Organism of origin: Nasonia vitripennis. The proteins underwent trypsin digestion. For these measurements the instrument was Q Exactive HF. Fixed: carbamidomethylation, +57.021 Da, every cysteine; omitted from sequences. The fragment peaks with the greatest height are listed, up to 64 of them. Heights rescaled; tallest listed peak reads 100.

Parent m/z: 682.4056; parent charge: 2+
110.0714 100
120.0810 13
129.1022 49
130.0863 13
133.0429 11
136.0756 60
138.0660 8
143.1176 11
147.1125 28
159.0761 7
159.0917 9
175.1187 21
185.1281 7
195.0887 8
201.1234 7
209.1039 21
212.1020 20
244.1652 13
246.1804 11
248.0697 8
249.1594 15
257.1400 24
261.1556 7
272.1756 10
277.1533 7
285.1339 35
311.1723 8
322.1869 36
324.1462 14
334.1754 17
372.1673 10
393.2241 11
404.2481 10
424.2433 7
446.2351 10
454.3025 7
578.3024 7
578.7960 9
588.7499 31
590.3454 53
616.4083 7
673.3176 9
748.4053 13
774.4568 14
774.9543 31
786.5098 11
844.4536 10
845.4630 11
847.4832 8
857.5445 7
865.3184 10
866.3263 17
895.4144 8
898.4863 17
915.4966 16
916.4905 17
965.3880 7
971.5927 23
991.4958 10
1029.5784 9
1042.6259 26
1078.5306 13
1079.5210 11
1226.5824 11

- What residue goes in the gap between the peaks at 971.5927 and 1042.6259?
  The difference is 71.0332, which corresponds to alanine (A), residue mass 71.0371.

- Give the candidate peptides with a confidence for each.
  LAHANAAVVLSAVK [firm, 99%]

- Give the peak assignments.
  147.1125,y1+
246.1804,y2+
404.2481,y4+
616.4083,y6+
786.5098,y8+
857.5445,y9+
971.5927,y10+
1042.6259,y11+
590.3454,y12++
185.1281,b2+
322.1869,b3+
393.2241,b4+
578.3024,b6+
748.4053,b8+
847.4832,b9+
424.2433,b9++
129.1022,y1-H2O+
130.0863,y1-NH3+
1029.5784,b11-H2O+
110.0714,H immonium

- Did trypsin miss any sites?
  No missed cleavages.